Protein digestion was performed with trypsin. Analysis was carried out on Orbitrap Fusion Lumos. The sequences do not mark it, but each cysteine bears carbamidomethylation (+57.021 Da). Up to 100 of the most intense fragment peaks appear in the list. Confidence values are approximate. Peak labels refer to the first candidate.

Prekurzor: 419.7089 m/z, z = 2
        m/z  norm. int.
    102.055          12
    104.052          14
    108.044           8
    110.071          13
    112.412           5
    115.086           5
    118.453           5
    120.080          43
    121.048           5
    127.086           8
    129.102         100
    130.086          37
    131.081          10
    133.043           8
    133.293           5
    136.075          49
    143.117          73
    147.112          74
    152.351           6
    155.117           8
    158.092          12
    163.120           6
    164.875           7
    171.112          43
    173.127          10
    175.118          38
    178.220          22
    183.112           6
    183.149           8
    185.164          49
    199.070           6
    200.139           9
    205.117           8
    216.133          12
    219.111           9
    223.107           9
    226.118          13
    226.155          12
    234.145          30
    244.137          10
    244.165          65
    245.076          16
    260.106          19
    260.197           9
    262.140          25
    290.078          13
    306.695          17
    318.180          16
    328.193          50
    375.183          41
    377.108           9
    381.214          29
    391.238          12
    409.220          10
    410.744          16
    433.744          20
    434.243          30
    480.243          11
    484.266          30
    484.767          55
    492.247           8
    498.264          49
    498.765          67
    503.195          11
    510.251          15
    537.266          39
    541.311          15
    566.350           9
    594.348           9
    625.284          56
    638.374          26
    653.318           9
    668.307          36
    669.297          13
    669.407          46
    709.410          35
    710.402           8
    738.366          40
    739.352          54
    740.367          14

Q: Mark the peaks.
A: 129.10 = y1-H2O, 147.11 = y1, 143.12 = a2, 120.08 = F immonium, 171.11 = b2, 537.27 = y5, 130.09 = y1-NH3, 668.31 = y6, 262.14 = y2, 260.11 = int AMG, 104.05 = M immonium, 480.24 = y4

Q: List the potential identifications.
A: VAMGAFDK
Assignment confidence: confident, 99%

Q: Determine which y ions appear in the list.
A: y1, y2, y4, y5 and y6.

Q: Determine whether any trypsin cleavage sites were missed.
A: Count: 0.